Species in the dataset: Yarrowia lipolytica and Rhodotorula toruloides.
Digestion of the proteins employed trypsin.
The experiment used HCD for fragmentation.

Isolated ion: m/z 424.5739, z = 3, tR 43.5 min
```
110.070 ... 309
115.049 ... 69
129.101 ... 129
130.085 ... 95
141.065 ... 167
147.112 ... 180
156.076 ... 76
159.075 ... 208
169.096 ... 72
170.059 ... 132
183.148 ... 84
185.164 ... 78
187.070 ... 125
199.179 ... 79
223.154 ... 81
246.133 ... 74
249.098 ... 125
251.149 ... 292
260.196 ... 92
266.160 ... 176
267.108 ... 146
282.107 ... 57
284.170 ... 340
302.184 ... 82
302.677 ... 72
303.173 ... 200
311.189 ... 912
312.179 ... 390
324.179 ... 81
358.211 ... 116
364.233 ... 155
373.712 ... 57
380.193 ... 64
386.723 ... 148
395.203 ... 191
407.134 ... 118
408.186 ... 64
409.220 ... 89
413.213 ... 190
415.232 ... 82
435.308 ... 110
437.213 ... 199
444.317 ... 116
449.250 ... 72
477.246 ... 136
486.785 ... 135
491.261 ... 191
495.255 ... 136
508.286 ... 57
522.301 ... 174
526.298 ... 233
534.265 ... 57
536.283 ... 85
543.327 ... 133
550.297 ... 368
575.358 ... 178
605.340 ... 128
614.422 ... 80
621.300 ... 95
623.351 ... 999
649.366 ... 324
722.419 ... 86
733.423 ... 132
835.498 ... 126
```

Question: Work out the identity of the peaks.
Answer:
147.112	y1
284.170	y2
413.213	y3
526.298	y4
623.351	y5
312.179	y5^2
722.419	y6
835.498	y7
486.785	y8^2
543.327	y9^2
187.070	b2
437.213	b4
550.297	b5
649.366	b6
373.712	b7^2
129.101	y1-H2O
130.085	y1-NH3
266.160	y2-H2O
395.203	y3-H2O
508.286	y4-H2O
605.340	y5-H2O
303.173	y5-H2O^2
159.075	a2
409.220	a4
522.301	a5
223.154	int(LH-CO)
249.098	int(EH-H2O)
251.149	int(LH)
267.108	int(EH)
364.233	int(LHL)
380.193	int(ELH)
477.246	int(PLEH)
110.070	H immonium

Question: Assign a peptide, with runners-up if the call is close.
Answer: GELHLVPLEHK
Est. probability: 0.99
Alternatives: none

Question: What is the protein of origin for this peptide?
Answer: SGT1 protein-domain containing protein (FGENESH: predicted gene_5.151, A0A0K3CDW5, Rhodotorula toruloides), residues 144 to 154.

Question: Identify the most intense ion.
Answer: You are looking at y5 at m/z 623.351, which corresponds to the last 5 residues (PLEHK), charge 1+.

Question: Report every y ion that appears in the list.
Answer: y1, y2, y3, y4, y5, y6, y7, y8 and y9.

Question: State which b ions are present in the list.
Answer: b2, b4, b5, b6 and b7.